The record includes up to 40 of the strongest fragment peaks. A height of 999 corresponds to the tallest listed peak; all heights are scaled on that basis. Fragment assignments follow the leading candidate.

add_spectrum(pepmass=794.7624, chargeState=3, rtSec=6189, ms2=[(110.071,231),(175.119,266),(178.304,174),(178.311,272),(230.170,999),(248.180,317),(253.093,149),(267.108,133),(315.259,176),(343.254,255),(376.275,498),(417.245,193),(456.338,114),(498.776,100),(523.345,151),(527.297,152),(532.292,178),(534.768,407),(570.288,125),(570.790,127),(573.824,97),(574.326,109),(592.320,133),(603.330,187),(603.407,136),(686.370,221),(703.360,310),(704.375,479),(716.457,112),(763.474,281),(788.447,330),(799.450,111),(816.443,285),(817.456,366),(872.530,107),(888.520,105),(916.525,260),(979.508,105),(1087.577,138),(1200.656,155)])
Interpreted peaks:
* 175.119 = y1+ +R
* 417.245 = y3+ +IE
* 1087.577 = y9+
* 1200.656 = y10+ +L
* 532.292 = b3+ +(+229.16)-SSQ
* 603.330 = b4+ +A
* 704.375 = b5+ +T
* 817.456 = b6+ +I
* 916.525 = b7+ +V
* 527.297 = b8++ +H
* 592.320 = y10-NH3++
* 686.370 = b5-H2O+
* 799.450 = b6-H2O+
* 110.071 = H immonium
* 230.170 = tag ion
Rank 1: (+229.16)-SSQATIVHELIQINSDIER (0.99)
Modifications: a TMT 6/10/11-plex tag on the N-terminus; Precursor mass error: -4.2 ppm; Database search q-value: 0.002; Protein: Calcium-activated chloride channel regulator 4A (Clca4a, Q6Q473); Location: 351-369; Measured neutral mass: 2381.265 Da

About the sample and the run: Sample: Mus musculus. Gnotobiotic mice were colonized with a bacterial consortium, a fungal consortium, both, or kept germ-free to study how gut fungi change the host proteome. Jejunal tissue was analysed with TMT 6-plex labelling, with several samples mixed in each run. Sample conditions: material: jejunal tissue. For digestion, trypsin was used. Acquisition: HCD on Orbitrap Fusion Lumos.